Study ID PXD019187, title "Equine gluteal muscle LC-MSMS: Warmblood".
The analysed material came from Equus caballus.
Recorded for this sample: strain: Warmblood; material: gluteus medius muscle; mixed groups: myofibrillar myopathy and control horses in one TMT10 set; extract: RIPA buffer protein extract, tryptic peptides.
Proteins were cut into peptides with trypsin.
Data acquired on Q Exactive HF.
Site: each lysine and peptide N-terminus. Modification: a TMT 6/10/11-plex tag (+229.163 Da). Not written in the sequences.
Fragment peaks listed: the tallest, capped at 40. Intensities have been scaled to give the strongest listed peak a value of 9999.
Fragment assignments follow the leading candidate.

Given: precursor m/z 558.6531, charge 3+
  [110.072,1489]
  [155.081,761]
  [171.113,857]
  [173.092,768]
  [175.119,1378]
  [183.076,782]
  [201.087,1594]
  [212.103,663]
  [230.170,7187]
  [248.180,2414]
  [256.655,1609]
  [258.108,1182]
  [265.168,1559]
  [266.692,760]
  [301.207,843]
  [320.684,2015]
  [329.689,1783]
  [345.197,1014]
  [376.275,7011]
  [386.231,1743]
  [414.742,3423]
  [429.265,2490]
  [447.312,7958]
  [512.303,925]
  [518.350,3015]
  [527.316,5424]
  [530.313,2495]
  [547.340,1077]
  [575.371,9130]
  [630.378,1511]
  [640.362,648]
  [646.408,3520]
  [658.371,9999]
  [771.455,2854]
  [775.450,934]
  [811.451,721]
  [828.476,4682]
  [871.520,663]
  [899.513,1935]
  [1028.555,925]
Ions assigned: 376.275 y_1, 447.312 y_2, 518.350 y_3, 575.371 y_4, 646.408 y_5, 775.450 y_6, 301.207 b_1, 429.265 b_2, 530.313 b_3, 658.371 b_4, 771.455 b_5, 828.476 b_6, 899.513 b_7, 1028.555 b_8, 414.742 y_7-H2O^2, 512.303 b_3-H2O, 640.362 b_4-H2O, 811.451 b_6-NH3, 630.378 a_4, 871.520 a_7, 171.113 LG internal, 173.092 AE-CO internal, 183.076 AE-H2O internal, 201.087 AE internal, 258.108 GAE internal, 230.170 whole tag
Sequences that fit:
#1 AQTQLGAEAGAAK 99%
Modified residues: only the fixed ones
Bonds covered: 12 of 12
Measured neutral mass: 1672.937 Da